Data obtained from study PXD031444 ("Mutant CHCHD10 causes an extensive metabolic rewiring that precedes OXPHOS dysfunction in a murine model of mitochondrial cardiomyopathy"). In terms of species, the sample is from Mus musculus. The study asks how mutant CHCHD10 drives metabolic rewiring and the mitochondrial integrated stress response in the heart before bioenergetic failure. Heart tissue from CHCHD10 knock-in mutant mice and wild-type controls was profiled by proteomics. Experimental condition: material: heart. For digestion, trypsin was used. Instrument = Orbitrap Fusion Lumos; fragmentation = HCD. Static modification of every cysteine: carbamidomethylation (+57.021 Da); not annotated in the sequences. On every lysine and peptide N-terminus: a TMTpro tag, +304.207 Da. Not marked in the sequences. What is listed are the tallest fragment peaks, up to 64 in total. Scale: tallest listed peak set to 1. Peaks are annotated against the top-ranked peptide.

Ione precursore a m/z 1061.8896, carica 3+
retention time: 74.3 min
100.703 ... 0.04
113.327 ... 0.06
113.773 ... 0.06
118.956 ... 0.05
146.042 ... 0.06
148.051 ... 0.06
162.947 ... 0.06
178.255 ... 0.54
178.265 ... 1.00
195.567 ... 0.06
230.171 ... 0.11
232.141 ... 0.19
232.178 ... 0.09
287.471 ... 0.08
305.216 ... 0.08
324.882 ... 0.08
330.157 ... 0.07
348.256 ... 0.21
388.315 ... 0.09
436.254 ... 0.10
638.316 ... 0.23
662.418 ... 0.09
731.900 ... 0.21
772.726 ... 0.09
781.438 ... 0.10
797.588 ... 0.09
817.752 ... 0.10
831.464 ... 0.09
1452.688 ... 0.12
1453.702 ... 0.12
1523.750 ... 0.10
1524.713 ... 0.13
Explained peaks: 638.316 = b3, 731.900 = b8^2, 232.141 = y2, 1453.702 = y14 isotope, 1452.688 = y14, 781.438 = b9^2, 436.254 = b1, 1523.750 = y15, 305.216 = whole tag
Ranking:
1. MSDAGKYTVVAGGNMSTANLFVEGR, good, 90%
Modifications: only the fixed ones
Formula: C125[13C]14H225N33[15N]4O43S2
Error: +3.8 ppm
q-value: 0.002
Protein: Titin (Ttn, A2ASS6)
Position in protein: 3127-3151
Organism: Mus musculus
Measured neutral mass: 3182.647 Da